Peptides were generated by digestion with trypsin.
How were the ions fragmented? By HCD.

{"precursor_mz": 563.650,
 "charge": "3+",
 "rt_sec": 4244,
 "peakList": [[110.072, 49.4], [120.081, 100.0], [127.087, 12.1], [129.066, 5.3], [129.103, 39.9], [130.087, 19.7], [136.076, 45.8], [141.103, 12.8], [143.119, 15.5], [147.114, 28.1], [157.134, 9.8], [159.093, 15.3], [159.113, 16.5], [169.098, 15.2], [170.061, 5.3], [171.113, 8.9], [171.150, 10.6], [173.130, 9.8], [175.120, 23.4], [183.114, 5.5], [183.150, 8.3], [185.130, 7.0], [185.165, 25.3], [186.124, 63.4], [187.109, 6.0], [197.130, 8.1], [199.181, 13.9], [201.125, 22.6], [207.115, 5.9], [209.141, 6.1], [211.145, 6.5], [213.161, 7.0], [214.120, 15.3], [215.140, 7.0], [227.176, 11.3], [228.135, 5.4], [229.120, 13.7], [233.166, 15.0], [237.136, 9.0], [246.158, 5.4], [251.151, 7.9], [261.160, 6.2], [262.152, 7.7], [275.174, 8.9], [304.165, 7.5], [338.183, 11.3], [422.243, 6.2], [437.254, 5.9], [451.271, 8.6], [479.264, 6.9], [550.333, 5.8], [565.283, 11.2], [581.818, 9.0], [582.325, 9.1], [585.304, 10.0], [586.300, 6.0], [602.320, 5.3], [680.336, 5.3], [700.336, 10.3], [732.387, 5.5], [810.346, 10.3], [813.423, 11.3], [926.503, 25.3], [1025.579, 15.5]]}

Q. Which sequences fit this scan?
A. NVISLHVLLDYFGAK
Match confidence: 99%

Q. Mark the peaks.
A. 110.072 -> imm(H) | 120.081 -> imm(F) | 129.066 -> GA internal | 129.103 -> y1-H2O | 130.087 -> y1-NH3 | 136.076 -> imm(Y) | 147.114 -> y1 | 185.165 -> VI-CO internal | 186.124 -> a2 | 199.181 -> LL-CO internal | 201.125 -> y2-NH3 | 209.141 -> HV-CO internal | 213.161 -> VI internal | 214.120 -> b2 | 227.176 -> LL internal | 229.120 -> LD internal | 237.136 -> HV internal | 251.151 -> LH internal | 275.174 -> y3 | 338.183 -> SLH internal | 422.243 -> y4 | 437.254 -> SLHV internal | 451.271 -> ISLH internal | 581.818 -> y10^2 | 582.325 -> y10^2 13C | 585.304 -> y5 | 700.336 -> y6 | 813.423 -> y7 | 926.503 -> y8 | 1025.579 -> y9

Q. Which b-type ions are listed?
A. b2.

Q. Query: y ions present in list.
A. y1, y3, y4, y5, y6, y7, y8, y9 and y10.